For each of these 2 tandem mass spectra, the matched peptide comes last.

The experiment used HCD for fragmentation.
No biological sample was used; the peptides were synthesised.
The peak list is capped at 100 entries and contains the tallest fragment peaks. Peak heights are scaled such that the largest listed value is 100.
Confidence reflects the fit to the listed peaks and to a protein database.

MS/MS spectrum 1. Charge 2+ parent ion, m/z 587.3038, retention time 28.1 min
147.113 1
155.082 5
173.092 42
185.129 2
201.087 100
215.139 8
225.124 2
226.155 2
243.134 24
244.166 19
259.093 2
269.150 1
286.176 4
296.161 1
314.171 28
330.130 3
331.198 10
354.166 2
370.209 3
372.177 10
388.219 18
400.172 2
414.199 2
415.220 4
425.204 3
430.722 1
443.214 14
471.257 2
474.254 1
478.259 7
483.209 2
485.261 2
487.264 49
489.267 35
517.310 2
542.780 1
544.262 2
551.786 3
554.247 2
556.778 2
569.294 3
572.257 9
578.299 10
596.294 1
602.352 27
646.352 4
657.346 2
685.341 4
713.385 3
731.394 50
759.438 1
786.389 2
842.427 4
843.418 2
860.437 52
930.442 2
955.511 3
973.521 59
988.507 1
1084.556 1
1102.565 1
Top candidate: AELEEITGSPK
Estimated probability: 99%
Neutral mass: 1172.593 Da; Residues whose order the peaks leave open: none
Peaks accounted for: 147.113 [y1], 244.166 [y2], 331.198 [y3], 388.219 [y4], 489.267 [y5], 602.352 [y6], 731.394 [y7], 860.437 [y8], 430.722 [y8²⁺], 973.521 [y9], 487.264 [y9²⁺], 1102.565 [y10], 551.786 [y10²⁺], 201.087 [b2], 314.171 [b3], 443.214 [b4], 572.257 [b5], 685.341 [b6], 786.389 [b7], 843.418 [b8], 930.442 [b9], 226.155 [y2-H2O], 370.209 [y4-H2O], 471.257 [y5-H2O], 713.385 [y7-H2O], 842.427 [y8-H2O], 955.511 [y9-H2O], 478.259 [y9-H2O²⁺], 1084.556 [y10-H2O], 542.780 [y10-H2O²⁺], 296.161 [b3-H2O], 425.204 [b4-H2O], 554.247 [b5-H2O], 173.092 [a2], 286.176 [a3], 415.220 [a4], 544.262 [a5], 657.346 [a6], 578.299 [precursor-H2O²⁺], 215.139 [int IT], 225.124 [int EL-H2O], 243.134 [int EL], 259.093 [int EE], 354.166 [int ELE-H2O], 372.177 [int ELE], 485.261 [int LEEI]

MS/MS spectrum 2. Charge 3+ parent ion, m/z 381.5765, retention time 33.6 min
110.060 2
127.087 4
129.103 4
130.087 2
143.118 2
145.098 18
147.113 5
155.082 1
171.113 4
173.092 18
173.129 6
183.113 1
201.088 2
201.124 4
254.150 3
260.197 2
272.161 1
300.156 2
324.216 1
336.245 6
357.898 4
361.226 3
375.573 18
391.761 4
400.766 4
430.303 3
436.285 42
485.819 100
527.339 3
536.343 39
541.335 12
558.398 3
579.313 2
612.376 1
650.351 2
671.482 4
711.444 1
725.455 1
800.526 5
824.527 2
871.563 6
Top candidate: ATVAELKAVLK
Estimated probability: 99%
Neutral mass: 1141.708 Da; Residues whose order the peaks leave open: A8-V9
Peaks accounted for: 147.113 [y1], 260.197 [y2], 430.303 [y4], 558.398 [y5], 671.482 [y6], 336.245 [y6²⁺], 800.526 [y7], 400.766 [y7²⁺], 871.563 [y8], 436.285 [y8²⁺], 485.819 [y9²⁺], 324.216 [y9³⁺], 536.343 [y10²⁺], 357.898 [y10³⁺], 173.092 [b2], 272.161 [b3], 129.103 [y1-H2O], 130.087 [y1-NH3], 391.761 [y7-H2O²⁺], 527.339 [y10-H2O²⁺], 155.082 [b2-H2O], 254.150 [b3-H2O], 145.098 [a2], 375.573 [precursor-H2O³⁺], 143.118 [int VA-CO], 171.113 [int VA], 173.129 [int TV-CO], 183.113 [int TV-H2O], 201.088 [int AE], 201.124 [int TV], 300.156 [int VAE]